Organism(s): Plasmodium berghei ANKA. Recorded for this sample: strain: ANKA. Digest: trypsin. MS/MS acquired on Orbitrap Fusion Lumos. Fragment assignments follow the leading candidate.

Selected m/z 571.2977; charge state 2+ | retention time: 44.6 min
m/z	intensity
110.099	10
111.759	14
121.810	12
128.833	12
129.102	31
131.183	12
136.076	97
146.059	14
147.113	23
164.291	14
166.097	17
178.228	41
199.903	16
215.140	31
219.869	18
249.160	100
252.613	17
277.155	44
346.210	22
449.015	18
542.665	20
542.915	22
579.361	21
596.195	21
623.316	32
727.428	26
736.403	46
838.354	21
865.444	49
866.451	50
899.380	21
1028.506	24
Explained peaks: 129.102 is y1-H2O | 136.076 is imm. Y | 147.113 is y1 | 249.160 is a2 | 277.155 is b2 | 346.210 is y3 | 623.316 is y5 | 736.403 is y6 | 865.444 is y7 | 866.451 is y7 13C | 1028.506 is y8
Sequences that fit:
* LYEIYNAQK, very strong, 99%
Mods: none; Precursor error: -0.6 ppm; Share of listed intensity explained: 57%; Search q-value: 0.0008